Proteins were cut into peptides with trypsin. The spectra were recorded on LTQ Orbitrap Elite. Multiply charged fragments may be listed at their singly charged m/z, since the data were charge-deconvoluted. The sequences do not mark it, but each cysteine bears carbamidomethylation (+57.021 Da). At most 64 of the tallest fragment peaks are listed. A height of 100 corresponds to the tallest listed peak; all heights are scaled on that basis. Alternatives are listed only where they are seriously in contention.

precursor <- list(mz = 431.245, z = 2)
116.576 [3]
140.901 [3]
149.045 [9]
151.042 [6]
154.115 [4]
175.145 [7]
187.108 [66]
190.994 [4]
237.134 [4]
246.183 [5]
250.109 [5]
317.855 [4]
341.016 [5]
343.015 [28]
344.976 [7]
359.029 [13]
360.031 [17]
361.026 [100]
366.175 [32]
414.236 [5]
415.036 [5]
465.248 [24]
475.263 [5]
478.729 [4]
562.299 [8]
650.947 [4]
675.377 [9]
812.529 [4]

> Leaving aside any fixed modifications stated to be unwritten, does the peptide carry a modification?
No reportable modification.

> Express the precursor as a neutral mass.
860.475 Da, where the mass equals 2 times (m/z − 1.00728).

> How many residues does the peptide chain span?
A total of 8 residues.

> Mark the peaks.
y(2) at 187.108; b(3) at 366.175; b(4) at 465.248; b(5) at 562.299; b(6) at 675.377

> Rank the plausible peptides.
DLHVPIPA
Reliability: 95%

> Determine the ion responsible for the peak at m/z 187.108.
You are looking at y(2) at m/z 187.108, which corresponds to the last 2 residues (PA), charge 1+.

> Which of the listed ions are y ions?
y2.

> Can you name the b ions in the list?
b3, b4, b5 and b6.

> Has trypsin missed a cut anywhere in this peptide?
There are none.